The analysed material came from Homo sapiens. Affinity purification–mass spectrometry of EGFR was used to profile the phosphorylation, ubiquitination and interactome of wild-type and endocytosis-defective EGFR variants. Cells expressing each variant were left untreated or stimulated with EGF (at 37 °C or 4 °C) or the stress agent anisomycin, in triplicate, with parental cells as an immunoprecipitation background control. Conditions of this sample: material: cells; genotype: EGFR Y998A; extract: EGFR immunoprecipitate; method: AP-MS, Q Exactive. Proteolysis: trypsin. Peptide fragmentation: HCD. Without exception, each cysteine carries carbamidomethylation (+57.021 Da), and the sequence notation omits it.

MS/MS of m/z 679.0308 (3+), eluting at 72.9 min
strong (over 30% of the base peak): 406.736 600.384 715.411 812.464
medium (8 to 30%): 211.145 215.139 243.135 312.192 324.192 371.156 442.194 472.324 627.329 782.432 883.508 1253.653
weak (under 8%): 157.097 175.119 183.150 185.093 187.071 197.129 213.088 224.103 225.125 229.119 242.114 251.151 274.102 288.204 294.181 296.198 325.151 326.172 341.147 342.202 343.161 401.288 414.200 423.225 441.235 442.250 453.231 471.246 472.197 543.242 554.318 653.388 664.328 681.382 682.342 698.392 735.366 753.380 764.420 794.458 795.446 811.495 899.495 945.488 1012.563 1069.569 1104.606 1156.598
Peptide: ELVEPLTPSGEAPN[+0.9840]QALLR
Confidence: 95%
Alternatives: n/a
Mods: deamidation on N14 | Chemical formula: C89H147N23O31 | Theoretical neutral mass: 2034.0633 Da | Source protein: Epidermal growth factor receptor (EGFR, P00533) | Taxon: Homo sapiens | Observed mass: 2034.071 Da
Ions assigned:
- 175.12: y1
- 288.20: y2
- 401.29: y3
- 472.32: y4
- 600.38: y5
- 715.41: y6
- 812.46: y7
- 406.74: y7++
- 883.51: y8
- 442.25: y8++
- 1069.57: y10
- 1156.60: y11
- 1253.65: y12
- 627.33: y12++
- 243.14: b2
- 342.20: b3
- 471.25: b4
- 681.38: b6
- 782.43: b7
- 698.39: y6-NH3
- 225.13: b2-H2O
- 324.19: b3-H2O
- 453.23: b4-H2O
- 764.42: b7-H2O
- 215.14: a2
- 653.39: a6
- 157.10: internal PS-CO
- 183.15: internal PL-CO
- 185.09: internal PS
- 187.07: internal GE
- 211.15: internal PL
- 213.09: internal PN[+0.9840]
- 224.10: internal PSG-H2O
- 229.12: internal VE
- 242.11: internal PSG
- 274.10: internal SGE
- 294.18: internal PLT-H2O
- 312.19: internal PLT
- 326.17: internal VEP
- 341.15: internal PN[+0.9840]Q
- 343.16: internal TPSG
- 371.16: internal PSGE
- 441.24: internal EPLT
- 442.19: internal PSGEA